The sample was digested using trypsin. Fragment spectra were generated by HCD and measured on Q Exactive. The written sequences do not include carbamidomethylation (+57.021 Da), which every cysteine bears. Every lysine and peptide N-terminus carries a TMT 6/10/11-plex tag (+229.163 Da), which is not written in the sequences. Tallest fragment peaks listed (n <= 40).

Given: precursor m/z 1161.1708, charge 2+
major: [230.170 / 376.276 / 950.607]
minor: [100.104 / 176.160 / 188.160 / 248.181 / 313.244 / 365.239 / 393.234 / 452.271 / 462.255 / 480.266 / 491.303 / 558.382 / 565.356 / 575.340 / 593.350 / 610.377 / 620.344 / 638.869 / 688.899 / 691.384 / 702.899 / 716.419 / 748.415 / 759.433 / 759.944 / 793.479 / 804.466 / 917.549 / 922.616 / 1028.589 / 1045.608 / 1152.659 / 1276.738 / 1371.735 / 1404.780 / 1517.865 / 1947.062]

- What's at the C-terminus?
  The residue is lysine (K).

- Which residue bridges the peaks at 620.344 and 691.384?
  The gap equals 71.040 and corresponds to alanine (A), which has a residue mass of 71.037.

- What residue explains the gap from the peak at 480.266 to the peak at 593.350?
  Measured gap 113.084 versus residue mass 113.084: a match to leucine or isoleucine (L/I).

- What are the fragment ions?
  376.276 = y1 | 491.303 = y2 | 620.344 = y3 | 691.384 = y4 | 804.466 = y5 | 917.549 = y6 | 1045.608 = y7 | 1371.735 = y10 | 393.234 = b1 | 480.266 = b2 | 593.350 = b3 | 950.607 = b4 | 1276.738 = b7 | 638.869 = b7 2+ | 1404.780 = b8 | 702.899 = b8 2+ | 1517.865 = b9 | 759.433 = b9 2+ | 1028.589 = y7-NH3 | 462.255 = b2-H2O | 575.340 = b3-H2O | 365.239 = a1 | 452.271 = a2 | 565.356 = a3 | 922.616 = a4 | 1152.659 = prec-NH3 2+ | 558.382 = int SLK | 230.170 = whole tag

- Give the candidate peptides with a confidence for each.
  YSLKPNDQILAEDK
Probability: 99%

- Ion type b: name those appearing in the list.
  b1, b2, b3, b4, b7, b8 and b9.

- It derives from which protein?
  Adenosine kinase (Adk, P55264), residues 47 to 60.

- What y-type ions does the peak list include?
  y1, y2, y3, y4, y5, y6, y7 and y10.